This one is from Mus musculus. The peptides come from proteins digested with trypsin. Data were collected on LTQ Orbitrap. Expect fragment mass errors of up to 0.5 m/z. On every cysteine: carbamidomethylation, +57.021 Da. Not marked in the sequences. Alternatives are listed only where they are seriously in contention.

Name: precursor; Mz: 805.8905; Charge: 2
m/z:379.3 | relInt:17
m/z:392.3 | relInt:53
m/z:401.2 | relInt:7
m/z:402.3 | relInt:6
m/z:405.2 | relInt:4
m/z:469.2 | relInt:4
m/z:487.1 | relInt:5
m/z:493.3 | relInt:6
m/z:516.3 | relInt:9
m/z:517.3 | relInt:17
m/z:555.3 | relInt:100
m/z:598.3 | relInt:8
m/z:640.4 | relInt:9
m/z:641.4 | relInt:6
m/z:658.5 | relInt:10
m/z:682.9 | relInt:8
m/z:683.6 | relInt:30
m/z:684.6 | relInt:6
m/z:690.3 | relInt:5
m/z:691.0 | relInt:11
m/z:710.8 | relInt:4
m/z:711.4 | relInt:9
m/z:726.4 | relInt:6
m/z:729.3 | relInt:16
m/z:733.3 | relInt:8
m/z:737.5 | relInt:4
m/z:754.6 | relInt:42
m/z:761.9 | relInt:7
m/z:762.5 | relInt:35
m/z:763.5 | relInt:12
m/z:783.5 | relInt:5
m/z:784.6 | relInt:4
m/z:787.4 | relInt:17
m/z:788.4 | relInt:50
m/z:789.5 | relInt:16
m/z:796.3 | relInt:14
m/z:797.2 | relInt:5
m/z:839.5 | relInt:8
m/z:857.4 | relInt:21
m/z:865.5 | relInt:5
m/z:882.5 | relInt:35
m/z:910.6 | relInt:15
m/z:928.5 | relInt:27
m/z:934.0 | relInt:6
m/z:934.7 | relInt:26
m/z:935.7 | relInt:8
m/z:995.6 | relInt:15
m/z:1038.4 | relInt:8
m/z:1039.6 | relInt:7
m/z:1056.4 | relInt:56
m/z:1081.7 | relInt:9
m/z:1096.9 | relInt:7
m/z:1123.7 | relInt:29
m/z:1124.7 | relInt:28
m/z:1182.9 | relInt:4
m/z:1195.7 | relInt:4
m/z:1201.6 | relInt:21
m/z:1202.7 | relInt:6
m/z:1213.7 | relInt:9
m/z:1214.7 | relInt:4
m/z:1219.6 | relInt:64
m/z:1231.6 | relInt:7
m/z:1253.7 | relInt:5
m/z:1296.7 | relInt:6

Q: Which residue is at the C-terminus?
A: The residue is arginine (R).

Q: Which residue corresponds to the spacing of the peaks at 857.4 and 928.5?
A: Subtraction gives 71.1, which matches the residue mass of alanine (A) (71.0).

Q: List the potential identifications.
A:
  EDLEELQAQYPNR(+6.02), probability 0.99

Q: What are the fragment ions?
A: 392.3 -> y3, 555.3 -> y4, 754.6 -> y6, 882.5 -> y7, 995.6 -> y8, 1253.7 -> y10, 729.3 -> b6, 857.4 -> b7, 928.5 -> b8, 1056.4 -> b9, 1219.6 -> b10, 737.5 -> y6-NH3, 865.5 -> y7-NH3, 469.2 -> b4-H2O, 598.3 -> b5-H2O, 711.4 -> b6-H2O, 839.5 -> b7-H2O, 1201.6 -> b10-H2O